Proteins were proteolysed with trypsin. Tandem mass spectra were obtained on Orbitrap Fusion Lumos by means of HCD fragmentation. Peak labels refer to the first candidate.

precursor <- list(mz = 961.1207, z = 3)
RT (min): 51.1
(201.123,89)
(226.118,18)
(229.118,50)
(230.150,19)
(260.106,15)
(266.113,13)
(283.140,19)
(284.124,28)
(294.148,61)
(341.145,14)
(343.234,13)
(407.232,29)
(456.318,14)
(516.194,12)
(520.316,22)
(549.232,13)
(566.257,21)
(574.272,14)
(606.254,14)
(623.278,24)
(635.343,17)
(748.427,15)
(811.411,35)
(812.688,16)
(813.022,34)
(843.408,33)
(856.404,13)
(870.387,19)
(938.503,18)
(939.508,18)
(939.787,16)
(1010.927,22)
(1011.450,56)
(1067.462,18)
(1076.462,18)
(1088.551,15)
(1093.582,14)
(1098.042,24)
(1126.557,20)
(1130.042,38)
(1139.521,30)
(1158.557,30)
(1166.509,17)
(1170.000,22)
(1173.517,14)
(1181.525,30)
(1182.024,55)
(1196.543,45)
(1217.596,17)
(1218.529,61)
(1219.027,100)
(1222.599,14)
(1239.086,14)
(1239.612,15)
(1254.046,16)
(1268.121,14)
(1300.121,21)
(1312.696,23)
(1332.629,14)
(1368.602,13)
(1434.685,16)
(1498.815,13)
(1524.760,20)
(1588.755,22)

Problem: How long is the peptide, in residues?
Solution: Length: 28 residues.

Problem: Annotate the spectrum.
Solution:
| m/z | ion |
|---|---|
| 201.123 | int LD-CO |
| 226.118 | int PQ |
| 229.118 | int LD |
| 230.150 | y2-CH4SO |
| 266.113 | b3-H2O |
| 283.140 | int GPQ |
| 284.124 | b3 |
| 294.148 | y2 |
| 341.145 | b4 |
| 343.234 | y3-CH4SO |
| 407.232 | y3 |
| 456.318 | y4-CH4SO |
| 520.316 | y4 |
| 549.232 | b6-NH3 |
| 566.257 | b6 |
| 574.272 | int PPGHQG |
| 606.254 | b7-NH3 |
| 623.278 | b7 |
| 635.343 | y5 |
| 748.427 | y6 |
| 811.411 | y15-CH4SO²⁺ |
| 843.408 | y15²⁺ |
| 939.787 | precursor-CH4SO³⁺ |
| 1010.927 | b21²⁺ |
| 1067.462 | b22²⁺ |
| 1098.042 | y21-CH4SO²⁺ |
| 1126.557 | y22-CH4SO²⁺ |
| 1130.042 | y21²⁺ |
| 1139.521 | b12 |
| 1158.557 | y22²⁺ |
| 1181.525 | b24²⁺ |
| 1182.024 | b24²⁺ iso1 |
| 1196.543 | b13 |
| 1222.599 | y10 |
| 1434.685 | y12 |
| 1524.760 | y14-CH4SO |
| 1588.755 | y14 |

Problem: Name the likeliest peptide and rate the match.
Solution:
- GPEGPQGPPGHQGPPGPDECEILDIIM[+15.9949]K | 0.99